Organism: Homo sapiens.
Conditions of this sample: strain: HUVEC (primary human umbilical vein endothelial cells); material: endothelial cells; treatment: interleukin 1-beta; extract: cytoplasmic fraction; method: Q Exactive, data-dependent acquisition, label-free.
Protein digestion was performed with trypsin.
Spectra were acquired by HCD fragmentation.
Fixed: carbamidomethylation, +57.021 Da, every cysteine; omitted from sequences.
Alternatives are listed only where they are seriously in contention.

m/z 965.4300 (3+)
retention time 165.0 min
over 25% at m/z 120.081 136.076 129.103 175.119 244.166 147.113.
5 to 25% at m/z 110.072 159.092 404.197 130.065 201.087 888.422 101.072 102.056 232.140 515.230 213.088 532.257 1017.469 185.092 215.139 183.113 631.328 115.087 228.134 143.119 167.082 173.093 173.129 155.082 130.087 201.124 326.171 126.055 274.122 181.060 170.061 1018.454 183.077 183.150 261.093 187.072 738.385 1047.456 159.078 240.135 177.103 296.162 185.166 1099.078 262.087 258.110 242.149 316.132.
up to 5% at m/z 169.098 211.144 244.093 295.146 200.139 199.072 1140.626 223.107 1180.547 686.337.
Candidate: EALTKDM(ox)EYFFGENWEEQVQCPK [90%]
Chemical formula: C128H184N30O43S2 | Calculated monoisotopic mass: 2893.2575 Da | Bonds covered: 8 of 22 | Order not fixed by the main ion series: E1-A2, L3-W15, E17-Q18
Labelled peaks: y1 = 147.113, y2 = 244.166, y3 = 404.197, y4 = 532.257, y5 = 631.328, y7 = 888.422, y8 = 1017.469, b2 = 201.087, y1-H2O = 129.103, y1-NH3 = 130.087, y4-NH3 = 515.230, b2-H2O = 183.077, b3-H2O = 296.162, b10-CH4SO = 1180.547, a1 = 102.056, a2 = 173.093, internal GE-CO = 159.078, internal GE = 187.072, internal QV-CO = 200.139, internal LT = 215.139, internal QV = 228.134, internal EN = 244.093, internal EQ = 258.110, internal FF = 295.146, internal WE = 316.132, immonium Q = 101.072, immonium F = 120.081, immonium Y = 136.076, immonium W = 159.092